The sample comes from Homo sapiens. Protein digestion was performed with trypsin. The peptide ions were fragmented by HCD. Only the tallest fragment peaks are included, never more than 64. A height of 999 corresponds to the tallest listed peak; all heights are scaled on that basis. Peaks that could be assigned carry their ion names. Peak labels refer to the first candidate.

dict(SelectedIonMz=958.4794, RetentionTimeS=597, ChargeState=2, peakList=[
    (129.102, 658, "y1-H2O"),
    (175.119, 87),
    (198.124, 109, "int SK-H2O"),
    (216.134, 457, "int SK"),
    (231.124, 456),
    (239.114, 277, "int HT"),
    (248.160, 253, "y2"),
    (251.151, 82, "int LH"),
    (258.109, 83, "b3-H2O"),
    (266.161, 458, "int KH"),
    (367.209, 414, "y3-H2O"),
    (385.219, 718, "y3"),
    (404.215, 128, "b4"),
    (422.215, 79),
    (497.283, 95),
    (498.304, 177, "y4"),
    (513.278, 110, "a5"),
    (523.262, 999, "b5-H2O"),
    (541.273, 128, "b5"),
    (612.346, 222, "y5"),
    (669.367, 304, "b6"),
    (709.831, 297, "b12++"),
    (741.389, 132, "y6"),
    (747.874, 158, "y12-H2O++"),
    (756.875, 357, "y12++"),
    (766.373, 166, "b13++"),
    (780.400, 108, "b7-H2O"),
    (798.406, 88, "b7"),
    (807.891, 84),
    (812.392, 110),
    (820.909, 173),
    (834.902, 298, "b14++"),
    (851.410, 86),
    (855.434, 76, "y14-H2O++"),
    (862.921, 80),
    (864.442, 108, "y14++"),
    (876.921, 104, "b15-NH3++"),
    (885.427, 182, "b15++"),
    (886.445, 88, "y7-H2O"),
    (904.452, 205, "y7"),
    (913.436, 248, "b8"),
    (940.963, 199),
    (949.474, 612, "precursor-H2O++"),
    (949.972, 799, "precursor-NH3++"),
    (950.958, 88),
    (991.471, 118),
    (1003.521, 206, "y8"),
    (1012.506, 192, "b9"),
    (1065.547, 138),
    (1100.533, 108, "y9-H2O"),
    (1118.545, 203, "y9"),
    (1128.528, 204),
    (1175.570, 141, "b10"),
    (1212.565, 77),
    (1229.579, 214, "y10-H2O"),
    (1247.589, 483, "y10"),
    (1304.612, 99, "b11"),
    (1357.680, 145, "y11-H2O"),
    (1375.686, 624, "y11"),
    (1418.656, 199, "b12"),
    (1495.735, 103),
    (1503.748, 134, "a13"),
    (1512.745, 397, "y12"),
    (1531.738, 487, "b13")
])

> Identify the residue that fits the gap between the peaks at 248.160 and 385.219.
Observed difference: 137.059. Matching residue: histidine (H). Residue mass: 137.059.

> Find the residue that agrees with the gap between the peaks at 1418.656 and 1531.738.
Measured gap 113.082 versus residue mass 113.084: a match to leucine or isoleucine (L/I).

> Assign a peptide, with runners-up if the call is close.
TSSKHKEDVYENLHTK, near certain, 99%

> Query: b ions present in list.
b4, b5, b6, b7, b8, b9, b10, b11, b12, b13, b14 and b15.